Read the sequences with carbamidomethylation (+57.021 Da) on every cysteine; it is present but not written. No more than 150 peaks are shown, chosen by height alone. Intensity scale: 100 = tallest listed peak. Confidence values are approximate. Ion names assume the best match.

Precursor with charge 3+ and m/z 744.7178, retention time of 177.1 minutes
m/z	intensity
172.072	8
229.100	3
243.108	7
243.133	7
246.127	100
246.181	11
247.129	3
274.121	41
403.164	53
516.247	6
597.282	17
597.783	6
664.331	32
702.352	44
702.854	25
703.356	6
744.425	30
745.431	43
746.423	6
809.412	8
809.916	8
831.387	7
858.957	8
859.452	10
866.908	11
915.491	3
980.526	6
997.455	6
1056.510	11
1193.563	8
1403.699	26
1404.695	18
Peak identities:
y2 246.181
y9 1056.510
y10 1193.563
y10^2+ 597.282
y12 1403.699
y12^2+ 702.352
y14^2+ 809.412
y15^2+ 858.957
y16^2+ 915.491
b2 274.121
b3 403.164
b4 516.247
a2 246.127
int(LE) 243.133
a2 iso1 247.129
y10^2+ iso1 597.783
y12^2+ iso1 702.854
y12^2+ iso2 703.356
y14^2+ iso1 809.916
y15^2+ iso1 859.452
y12 iso1 1404.695
Peptide: CLELVTLPIHSECTYAVVK
ID confidence: high
Formula: C99H162N24O30S2 | Precursor mass error: -0.6 ppm | Cleavages seen: 8 of 18 | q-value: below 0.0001 | Species: Pseudomonas putida | Measured neutral mass: 2231.132 Da | Residues whose order the peaks leave open: C1-L2, T6-L7, P8-I9, S11-V17, V18-K19

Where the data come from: This sample is of Pseudomonas putida KT2440 origin. Sample details: strain: PaW85 (KT2440 isogenic); material: whole cells; genotype: wild type; medium: M9 glucose + casamino acids; time: mid-log phase. The protease used was trypsin. Acquisition was done on LTQ Orbitrap XL.